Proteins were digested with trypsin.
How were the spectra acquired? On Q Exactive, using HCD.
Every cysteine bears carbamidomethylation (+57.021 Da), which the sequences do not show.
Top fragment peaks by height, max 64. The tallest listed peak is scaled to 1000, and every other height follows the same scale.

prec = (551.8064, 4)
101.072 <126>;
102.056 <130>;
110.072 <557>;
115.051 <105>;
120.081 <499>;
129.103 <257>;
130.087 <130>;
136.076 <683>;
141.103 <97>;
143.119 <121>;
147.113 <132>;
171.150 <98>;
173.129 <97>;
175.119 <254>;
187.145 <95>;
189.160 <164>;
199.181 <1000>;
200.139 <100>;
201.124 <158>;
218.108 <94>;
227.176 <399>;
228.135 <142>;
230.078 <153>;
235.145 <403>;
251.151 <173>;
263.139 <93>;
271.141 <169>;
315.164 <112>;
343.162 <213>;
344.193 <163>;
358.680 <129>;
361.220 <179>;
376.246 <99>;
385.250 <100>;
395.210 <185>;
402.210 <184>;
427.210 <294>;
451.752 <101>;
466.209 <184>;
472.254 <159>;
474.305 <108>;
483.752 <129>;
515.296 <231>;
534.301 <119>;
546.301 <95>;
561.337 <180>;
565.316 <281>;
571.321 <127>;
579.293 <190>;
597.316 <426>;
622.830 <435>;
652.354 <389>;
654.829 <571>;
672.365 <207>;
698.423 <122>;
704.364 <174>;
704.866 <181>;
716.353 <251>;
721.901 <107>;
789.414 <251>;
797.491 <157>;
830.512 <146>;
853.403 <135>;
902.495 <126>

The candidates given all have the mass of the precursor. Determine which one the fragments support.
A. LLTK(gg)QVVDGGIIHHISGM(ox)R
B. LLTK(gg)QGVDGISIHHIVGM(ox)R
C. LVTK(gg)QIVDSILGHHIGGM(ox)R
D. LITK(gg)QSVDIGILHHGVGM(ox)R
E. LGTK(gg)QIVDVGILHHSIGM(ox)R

The answer is A, LLTK(gg)QVVDGGIIHHISGM(ox)R.

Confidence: 0.99
Peak labels: 199.181 a2, 654.829 y12^2, 110.072 imm H, 622.830 y12-64^2, 597.316 y11^2, 227.176 b2, 652.354 y6-64, 427.210 y7^2, 565.316 y11-64^2, 175.119 y1, 716.353 y6, 789.414 y7-64, 515.296 y5-64, 343.162 internal-DGGI, 672.365 y13-64^2, 579.293 y5, 395.210 y7-64^2, 402.210 y4-64, 466.209 y4, 704.866 y13^2+i, 704.364 y13^2, 472.254 internal-TK(gg)Q, 797.491 b6, 230.078 internal-DGG, 228.135 internal-GGI, 358.680 y6^2, 483.752 y8^2, 571.321 internal-TK(gg)QV, 902.495 y8-64, 101.072 imm Q, 698.423 b5, 451.752 y8-64^2